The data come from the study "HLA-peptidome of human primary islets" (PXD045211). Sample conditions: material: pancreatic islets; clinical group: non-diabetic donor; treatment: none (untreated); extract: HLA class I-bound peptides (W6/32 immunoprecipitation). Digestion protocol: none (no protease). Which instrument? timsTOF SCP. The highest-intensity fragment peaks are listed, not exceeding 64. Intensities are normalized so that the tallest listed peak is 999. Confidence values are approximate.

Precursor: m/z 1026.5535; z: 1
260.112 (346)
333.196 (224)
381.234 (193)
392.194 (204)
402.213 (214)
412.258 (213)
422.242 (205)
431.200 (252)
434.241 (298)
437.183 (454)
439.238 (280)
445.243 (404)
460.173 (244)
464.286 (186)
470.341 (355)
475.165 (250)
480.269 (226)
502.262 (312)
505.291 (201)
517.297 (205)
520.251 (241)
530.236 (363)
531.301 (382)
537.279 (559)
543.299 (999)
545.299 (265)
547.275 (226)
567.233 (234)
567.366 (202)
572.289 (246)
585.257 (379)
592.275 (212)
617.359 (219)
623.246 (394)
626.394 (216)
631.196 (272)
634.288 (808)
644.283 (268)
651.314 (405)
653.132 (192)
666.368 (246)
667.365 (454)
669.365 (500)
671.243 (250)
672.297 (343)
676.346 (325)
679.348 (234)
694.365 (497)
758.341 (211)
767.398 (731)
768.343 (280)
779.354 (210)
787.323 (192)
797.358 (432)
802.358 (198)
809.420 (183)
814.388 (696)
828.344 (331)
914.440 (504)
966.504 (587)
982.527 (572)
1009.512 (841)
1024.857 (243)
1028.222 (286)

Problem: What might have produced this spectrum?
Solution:
1. VLYNGFTGR | 0.99

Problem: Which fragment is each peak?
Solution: precursor-NH3 = 1009.51; y6-NH3 = 634.29; y7 = 814.39; y5 = 537.28; b6 = 694.37; y7-NH3 = 797.36; y6 = 651.31; b6-H2O = 676.35; a6 = 666.37; y5-NH3 = 520.25; b5 = 547.28; y4 = 480.27; y3 = 333.20